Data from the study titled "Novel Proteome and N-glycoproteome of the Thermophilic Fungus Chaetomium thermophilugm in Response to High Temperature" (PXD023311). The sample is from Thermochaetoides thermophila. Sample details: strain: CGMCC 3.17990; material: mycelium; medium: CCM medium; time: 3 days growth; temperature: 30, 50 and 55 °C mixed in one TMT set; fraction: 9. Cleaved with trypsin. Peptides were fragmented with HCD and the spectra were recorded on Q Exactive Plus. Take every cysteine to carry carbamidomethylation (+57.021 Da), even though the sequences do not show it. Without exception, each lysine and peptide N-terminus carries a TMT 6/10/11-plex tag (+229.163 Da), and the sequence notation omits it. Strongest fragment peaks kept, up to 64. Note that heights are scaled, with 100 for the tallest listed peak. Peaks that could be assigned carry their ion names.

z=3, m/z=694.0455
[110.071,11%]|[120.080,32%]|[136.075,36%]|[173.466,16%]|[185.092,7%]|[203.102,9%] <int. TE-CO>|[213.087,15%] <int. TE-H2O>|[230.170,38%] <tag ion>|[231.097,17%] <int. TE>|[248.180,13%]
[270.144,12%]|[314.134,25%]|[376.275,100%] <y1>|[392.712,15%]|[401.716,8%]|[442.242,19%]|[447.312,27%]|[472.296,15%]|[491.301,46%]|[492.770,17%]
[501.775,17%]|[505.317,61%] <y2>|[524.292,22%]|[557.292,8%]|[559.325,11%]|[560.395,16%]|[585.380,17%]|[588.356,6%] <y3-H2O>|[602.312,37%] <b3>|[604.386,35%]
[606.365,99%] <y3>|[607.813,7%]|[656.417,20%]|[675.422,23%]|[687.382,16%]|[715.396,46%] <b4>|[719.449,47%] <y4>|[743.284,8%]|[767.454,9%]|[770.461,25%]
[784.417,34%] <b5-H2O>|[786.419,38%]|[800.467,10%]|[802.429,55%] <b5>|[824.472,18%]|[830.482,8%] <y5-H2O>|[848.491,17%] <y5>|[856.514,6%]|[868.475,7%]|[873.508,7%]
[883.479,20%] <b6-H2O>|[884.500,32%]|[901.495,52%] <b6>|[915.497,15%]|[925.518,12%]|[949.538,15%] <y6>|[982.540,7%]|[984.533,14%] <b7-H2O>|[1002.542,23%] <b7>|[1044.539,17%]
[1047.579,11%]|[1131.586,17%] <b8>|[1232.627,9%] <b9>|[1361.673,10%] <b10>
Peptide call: GWEISVTETELTEK - very strong
Modifications: only the fixed ones; Formula: C87[13C]8H152N18[15N]2O31; Calculated monoisotopic mass: 2079.1141 Da; Bonds covered: 11 of 13